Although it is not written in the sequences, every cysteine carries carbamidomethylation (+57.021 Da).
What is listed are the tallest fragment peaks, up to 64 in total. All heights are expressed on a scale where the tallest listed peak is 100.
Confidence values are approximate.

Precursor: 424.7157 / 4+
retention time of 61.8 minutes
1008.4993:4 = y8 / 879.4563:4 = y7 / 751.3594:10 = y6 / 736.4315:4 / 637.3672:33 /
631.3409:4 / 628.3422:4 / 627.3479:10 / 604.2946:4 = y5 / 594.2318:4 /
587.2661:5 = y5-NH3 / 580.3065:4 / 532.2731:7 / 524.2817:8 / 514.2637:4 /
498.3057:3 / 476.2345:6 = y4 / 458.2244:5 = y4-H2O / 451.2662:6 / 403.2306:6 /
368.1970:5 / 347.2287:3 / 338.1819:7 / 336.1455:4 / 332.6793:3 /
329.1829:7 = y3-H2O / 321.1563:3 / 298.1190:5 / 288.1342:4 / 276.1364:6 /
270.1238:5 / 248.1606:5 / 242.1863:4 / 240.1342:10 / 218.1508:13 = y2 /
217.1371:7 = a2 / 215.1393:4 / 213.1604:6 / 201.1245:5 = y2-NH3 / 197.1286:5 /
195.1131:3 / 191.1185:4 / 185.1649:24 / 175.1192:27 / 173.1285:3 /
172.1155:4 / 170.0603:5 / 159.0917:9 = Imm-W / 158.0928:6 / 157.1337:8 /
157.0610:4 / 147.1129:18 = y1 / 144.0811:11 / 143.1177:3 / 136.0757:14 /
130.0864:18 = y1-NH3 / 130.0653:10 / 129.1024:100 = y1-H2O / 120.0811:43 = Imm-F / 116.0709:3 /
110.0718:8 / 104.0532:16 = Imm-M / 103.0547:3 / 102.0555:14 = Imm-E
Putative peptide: MLKEWEKFQEEAK, 0.99
Explained intensity: 48%
Protein's organism: Homo sapiens

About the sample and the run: Organism(s): Homo sapiens. The sample: material: primary fibroblasts; treatment: untreated control; extract: cytoplasmic fraction; method: LC-MS/MS data-dependent, Q Exactive, label-free. Digestion: trypsin. The method of fragmentation was HCD.